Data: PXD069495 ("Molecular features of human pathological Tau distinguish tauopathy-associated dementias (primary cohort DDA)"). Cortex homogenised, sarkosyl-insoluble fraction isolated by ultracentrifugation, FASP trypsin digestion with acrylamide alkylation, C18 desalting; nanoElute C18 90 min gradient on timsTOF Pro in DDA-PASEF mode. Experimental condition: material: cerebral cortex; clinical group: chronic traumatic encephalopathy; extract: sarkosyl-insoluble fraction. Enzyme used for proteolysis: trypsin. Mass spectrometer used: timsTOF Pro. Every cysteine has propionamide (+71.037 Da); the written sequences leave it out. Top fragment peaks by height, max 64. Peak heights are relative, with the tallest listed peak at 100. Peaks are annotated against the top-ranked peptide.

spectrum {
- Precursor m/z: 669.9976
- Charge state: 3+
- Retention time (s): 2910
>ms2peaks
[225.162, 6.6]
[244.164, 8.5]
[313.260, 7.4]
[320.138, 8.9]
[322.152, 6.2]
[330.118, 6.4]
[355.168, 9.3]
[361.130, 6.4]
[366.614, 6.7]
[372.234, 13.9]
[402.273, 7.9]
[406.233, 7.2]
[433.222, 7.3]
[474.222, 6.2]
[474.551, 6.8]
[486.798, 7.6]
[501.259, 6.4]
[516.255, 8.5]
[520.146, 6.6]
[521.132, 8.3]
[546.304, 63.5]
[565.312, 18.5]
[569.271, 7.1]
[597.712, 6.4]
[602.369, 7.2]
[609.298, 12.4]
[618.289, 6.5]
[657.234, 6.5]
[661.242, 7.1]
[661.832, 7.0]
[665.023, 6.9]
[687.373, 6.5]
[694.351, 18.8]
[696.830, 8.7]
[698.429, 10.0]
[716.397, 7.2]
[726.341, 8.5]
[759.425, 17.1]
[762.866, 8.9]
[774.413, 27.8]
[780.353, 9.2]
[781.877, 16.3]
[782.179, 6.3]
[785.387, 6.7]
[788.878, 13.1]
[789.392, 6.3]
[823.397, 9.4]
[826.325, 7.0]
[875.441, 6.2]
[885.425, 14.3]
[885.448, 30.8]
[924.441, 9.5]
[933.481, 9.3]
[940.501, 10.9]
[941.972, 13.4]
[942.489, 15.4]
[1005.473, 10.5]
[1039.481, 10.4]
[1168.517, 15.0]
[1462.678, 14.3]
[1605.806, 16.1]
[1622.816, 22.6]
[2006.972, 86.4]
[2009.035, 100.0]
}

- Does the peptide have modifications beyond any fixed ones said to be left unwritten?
  The answer is yes: cyclisation to pyroglutamate on the N-terminus.

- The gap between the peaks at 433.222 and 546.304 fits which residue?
  The peaks are 113.082 apart, matching leucine or isoleucine (L/I) with residue mass 113.084.

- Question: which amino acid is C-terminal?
  K, that is, lysine.

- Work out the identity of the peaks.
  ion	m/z
y2 +PK	244.16
y6	759.43
b3 +[-17.0265]-QAH	320.14
b4 +I	433.22
b5 +L	546.30
b7 +LD	774.41
b9 +CG	1005.47
b13	1462.68

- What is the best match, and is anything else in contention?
  [-17.0265]-QAHILLDCGEDNVCKPK
Match probability: 99%
Alternatives: -